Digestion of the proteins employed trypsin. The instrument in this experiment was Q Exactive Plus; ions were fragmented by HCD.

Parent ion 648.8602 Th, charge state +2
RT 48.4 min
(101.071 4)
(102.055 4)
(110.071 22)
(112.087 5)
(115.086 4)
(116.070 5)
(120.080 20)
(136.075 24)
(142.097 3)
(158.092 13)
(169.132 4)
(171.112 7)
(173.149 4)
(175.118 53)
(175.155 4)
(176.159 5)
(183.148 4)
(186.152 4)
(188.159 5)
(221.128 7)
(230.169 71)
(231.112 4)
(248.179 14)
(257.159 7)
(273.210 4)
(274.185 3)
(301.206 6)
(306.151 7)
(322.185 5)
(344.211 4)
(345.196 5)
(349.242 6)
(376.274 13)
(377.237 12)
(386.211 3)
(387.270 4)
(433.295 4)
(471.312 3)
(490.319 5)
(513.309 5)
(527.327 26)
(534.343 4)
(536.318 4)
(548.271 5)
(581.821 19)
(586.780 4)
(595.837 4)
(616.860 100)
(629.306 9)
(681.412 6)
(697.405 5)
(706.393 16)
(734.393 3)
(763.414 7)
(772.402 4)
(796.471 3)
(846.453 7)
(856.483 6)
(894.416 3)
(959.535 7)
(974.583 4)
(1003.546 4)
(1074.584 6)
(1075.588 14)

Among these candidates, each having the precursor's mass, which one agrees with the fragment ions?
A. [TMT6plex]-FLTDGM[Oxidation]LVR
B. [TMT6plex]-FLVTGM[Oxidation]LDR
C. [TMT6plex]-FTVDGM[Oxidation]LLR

Answer: A

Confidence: 99%
Explained peaks: 112.087 is immonium R-NH3, 120.080 is immonium F, 158.092 is y1-NH3, 175.118 is y1, 230.169 is intact tag, 257.159 is y2-NH3, 274.185 is y2, 349.242 is a1, 377.237 is b1, 387.270 is y3, 490.319 is b2, 527.327 is y5-CH4SO, 616.860 is prec-CH4SO++, 706.393 is b4, 763.414 is b5, 846.453 is b6-CH4SO, 856.483 is y8-CH4SO, 959.535 is b7-CH4SO